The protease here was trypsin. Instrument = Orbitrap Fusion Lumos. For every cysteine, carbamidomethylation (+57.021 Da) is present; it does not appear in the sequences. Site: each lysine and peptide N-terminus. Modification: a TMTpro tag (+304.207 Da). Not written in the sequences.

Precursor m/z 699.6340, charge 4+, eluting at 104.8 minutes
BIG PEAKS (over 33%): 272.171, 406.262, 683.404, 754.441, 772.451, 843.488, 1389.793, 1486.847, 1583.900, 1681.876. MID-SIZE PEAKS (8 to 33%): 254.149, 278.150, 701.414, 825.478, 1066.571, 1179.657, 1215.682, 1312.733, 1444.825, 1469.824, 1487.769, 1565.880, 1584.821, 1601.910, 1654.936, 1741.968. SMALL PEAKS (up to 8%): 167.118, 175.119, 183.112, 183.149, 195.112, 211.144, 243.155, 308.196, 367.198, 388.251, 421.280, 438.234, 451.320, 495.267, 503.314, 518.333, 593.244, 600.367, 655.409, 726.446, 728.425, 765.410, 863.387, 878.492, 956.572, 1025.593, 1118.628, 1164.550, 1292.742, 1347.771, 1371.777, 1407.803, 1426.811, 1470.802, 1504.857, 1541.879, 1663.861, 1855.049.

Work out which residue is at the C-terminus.
Arginine (R)

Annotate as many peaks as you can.
167.118 is internal PP-CO, 175.119 is y1, 183.149 is internal PL-CO, 195.112 is internal PP, 211.144 is internal PL, 272.171 is y2, 308.196 is internal PPL, 367.198 is internal PPTA, 406.262 is b1, 421.280 is internal PPLI, 438.234 is internal PPTAA, 495.267 is y5-H3PO4, 503.314 is b2, 518.333 is internal PPPLI, 593.244 is y5, 600.367 is b3, 683.404 is b4-H2O, 701.414 is b4, 754.441 is b5-H2O, 765.410 is y8-H3PO4, 772.451 is b5, 825.478 is b6-H2O, 843.488 is b6, 863.387 is y8, 878.492 is y9-H3PO4, 956.572 is b7, 1025.593 is b8-H2O, 1066.571 is y11-H3PO4, 1164.550 is y11, 1179.657 is y12-H3PO4, 1292.742 is y13-H3PO4, 1389.793 is y14-H3PO4, 1486.847 is y15-H3PO4, 1487.769 is y14, 1583.900 is y16-H3PO4, 1584.821 is y15, 1654.936 is y17-H3PO4, 1663.861 is y16-H2O, 1681.876 is y16, 1741.968 is y18-H3PO4, 1855.049 is y19-H3PO4

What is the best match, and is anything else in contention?
TPPTAALSAPPPLISTLGGRPGS[+79.9663]PR 0.99